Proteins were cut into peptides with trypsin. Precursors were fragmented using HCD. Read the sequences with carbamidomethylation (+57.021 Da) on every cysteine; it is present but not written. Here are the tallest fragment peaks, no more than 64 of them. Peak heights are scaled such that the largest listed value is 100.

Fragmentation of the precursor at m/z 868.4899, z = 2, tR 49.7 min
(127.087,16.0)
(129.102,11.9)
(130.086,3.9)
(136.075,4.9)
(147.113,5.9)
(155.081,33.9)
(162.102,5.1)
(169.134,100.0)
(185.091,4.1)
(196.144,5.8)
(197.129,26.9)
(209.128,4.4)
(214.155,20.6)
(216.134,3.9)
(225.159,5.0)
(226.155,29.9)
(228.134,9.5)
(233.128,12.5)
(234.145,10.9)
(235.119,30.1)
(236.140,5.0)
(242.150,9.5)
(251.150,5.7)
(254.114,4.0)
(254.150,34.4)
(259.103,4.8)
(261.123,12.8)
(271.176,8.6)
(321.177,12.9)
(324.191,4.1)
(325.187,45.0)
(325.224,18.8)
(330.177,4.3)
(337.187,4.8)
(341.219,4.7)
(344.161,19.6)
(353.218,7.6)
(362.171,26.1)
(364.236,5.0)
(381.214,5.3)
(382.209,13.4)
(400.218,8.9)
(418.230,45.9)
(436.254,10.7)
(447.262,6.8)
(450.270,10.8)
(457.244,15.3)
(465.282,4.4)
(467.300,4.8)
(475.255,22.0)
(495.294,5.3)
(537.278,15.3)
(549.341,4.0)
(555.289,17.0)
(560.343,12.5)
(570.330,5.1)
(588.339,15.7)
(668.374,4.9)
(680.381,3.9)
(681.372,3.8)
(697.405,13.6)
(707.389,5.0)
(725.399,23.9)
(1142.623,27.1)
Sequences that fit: {"VGPVQLPYTLLHPSSK": "99%"}
Chemical formula: C81H130N20O22
Mass error: -0.9 ppm
Explained intensity: 51%
Backbone bonds with an ion: 9 of 15
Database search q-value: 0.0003
Neutral mass: 1734.965 Da
Labelled peaks:
* 418.230 = y4
* 325.187 = internal-PVQ
* 254.150 = b3
* 226.155 = a3
* 1142.623 = y10
* 362.171 = internal-PYT
* 725.399 = internal-PYTLLH
* 475.255 = internal-LPYT
* 344.161 = internal-PYT-H2O
* 325.224 = a4
* 555.289 = y5
* 588.339 = internal-PYTLL
* 537.278 = y5-H2O
* 382.209 = internal-GPVQ
* 321.177 = y3
* 129.102 = a2
* 234.145 = y2
* 400.218 = y4-H2O
* 353.218 = b4
* 147.113 = y1
* 236.140 = b3-H2O
* 364.236 = internal-LLH
* 668.374 = y6
* 136.075 = imm Y
* 341.219 = internal-VQL
* 465.282 = internal-TLLH
* 130.086 = y1-NH3
* 216.134 = y2-H2O